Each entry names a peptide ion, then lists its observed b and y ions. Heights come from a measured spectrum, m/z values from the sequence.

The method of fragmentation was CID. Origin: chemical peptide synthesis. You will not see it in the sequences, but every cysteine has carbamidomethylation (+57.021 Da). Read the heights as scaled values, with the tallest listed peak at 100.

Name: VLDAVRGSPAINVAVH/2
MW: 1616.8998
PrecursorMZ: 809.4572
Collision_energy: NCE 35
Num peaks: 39
255.145 6 y2+
326.182 8 y3+
328.187 1 b3+
399.224 2 b4+
425.251 3 y4+
448.253 1 b9++
454.253 1 y9++
483.772 3 b10++
498.292 1 b5+
539.294 9 y5+
540.314 10 b11++
560.815 1 y11++
597.336 35 b12++
610.349 3 y12++
645.867 23 y13++
646.870 48 b13++
652.378 2 y6+
654.393 8 b6+
682.388 22 b14++
703.381 6 y14++
711.415 2 b7+
723.415 3 y7+
731.922 8 b15++
759.923 1 y15++
798.447 10 b8+
820.468 7 y8+
895.500 1 b9+
907.500 1 y9+
964.521 5 y10+
966.537 11 b10+
1079.621 27 b11+
1120.622 2 y11+
1193.664 13 b12+
1219.691 1 y12+
1290.728 1 y13+
1292.732 21 b13+
1363.769 35 b14+
1405.755 1 y14+
1462.838 100 b15+

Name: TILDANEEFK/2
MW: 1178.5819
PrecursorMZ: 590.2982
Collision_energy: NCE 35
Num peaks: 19
215.139 21 b2+
294.181 3 y2+
328.223 5 b3+
423.224 2 y3+
426.690 1 y7++
443.250 3 b4+
483.232 15 y8++
514.287 2 b5+
539.774 1 y9++
552.266 2 y4+
628.330 1 b6+
666.309 6 y5+
737.346 9 y6+
757.373 1 b7+
852.373 28 y7+
886.415 2 b8+
965.457 100 y8+
1033.484 2 b9+
1078.542 1 y9+

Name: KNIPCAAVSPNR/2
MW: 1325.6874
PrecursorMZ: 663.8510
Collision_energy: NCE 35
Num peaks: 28
243.145 2 b2+
289.162 1 y2+
322.180 1 y6++
356.229 13 b3+
386.215 4 y3+
427.731 1 b8++
437.714 1 y8++
453.282 1 b4+
471.247 1 b9++
473.247 12 y4+
486.240 15 y9++
542.782 5 y10++
572.315 4 y5+
576.795 1 b11++
599.803 1 y11++
613.313 1 b5+
643.352 5 y6+
684.350 2 b6+
714.389 4 y7+
755.387 2 b7+
854.455 6 b8+
874.420 4 y8+
941.487 3 b9+
971.473 100 y9+
1038.540 1 b10+
1084.557 9 y10+
1152.583 1 b11+
1198.600 12 y11+